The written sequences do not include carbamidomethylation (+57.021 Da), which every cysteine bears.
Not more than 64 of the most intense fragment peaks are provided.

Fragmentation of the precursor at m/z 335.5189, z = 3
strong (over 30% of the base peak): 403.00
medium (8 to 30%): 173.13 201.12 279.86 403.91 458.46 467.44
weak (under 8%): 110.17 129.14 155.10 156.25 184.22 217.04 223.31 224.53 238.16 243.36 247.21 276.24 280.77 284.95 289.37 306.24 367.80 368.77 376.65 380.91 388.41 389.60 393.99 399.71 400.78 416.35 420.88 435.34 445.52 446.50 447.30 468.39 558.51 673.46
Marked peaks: 173.13 a2+; 201.12 b2+; 279.86 y5++; 388.41 y3+; 389.60 y3+ isotope; 403.00 y7++; 445.52 y4+; 447.30 b4+; 458.46 y8-H2O++; 467.44 y8++; 558.51 y5+; 673.46 y6+
Possible sequences:
1) AEMDLGLKK (very strong)
Calculated mass: 1003.5372 Da | Share of listed intensity explained: 78% | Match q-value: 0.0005 | Neutral mass: 1003.535 Da

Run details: Origin (species): Sus scrofa domesticus. Peptides were generated by digestion with trypsin. Tandem mass spectra were obtained on LTQ Orbitrap Velos by means of CID fragmentation. The fragment scans are low resolution (about ±0.5 m/z).